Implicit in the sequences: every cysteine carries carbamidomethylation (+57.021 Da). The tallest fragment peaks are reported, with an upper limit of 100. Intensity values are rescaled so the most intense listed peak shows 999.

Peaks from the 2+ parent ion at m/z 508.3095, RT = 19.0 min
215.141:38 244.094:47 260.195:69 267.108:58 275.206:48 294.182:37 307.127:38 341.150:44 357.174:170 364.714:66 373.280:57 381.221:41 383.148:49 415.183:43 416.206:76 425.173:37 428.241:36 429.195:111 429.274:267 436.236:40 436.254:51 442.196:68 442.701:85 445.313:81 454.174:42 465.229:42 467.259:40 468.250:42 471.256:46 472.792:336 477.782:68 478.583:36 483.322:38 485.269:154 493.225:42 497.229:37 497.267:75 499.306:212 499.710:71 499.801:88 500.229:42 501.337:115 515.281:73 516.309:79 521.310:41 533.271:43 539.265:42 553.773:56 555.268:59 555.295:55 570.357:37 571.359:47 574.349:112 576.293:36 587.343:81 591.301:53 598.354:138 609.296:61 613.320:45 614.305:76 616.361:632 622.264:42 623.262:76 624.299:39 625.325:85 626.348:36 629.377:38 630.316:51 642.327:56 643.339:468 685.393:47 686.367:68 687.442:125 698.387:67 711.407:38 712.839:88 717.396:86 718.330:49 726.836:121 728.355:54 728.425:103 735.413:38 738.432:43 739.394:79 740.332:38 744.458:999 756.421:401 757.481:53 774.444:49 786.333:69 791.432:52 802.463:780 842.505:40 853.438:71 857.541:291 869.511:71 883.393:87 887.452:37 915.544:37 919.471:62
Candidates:
- ASIKDQLLK (almost certain)
PTMs: none; Chemical formula: C45H82N12O14; Theoretical neutral mass: 1014.6073 Da; Intensity explained: 49%; Bond coverage: 8 of 8; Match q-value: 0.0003; Measured neutral mass: 1014.604 Da
Interpreted peaks:
m/z 744.46: y6
m/z 616.36: y5
m/z 643.34: b6
m/z 756.42: b7
m/z 472.79: y8^2+
m/z 857.54: y7
m/z 429.27: y7^2+
m/z 499.31: precursor-18^2+
m/z 357.17: int DQL
m/z 485.27: int IKDQ
m/z 598.35: y5-18
m/z 501.34: y4
m/z 728.43: a7
m/z 625.33: b6-18
m/z 739.39: b7-17
m/z 497.27: b5-18
m/z 515.28: b5
m/z 869.51: b8
m/z 260.20: y2
m/z 373.28: y3
m/z 244.09: int DQ
Likely interfering peptide: TLDLEAVKK/2 at m/z 508.80, with y2 275.21, y4 445.31, y5 574.35, y6 687.44, y7 802.46, y8 915.54

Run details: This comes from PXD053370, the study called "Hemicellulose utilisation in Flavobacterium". The sample was obtained from Flavobacterium sp. F52. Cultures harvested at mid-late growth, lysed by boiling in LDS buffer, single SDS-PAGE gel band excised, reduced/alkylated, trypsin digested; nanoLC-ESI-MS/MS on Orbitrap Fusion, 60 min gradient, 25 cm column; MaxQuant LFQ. The protease used was trypsin. Mass spectrometer used: Orbitrap Fusion.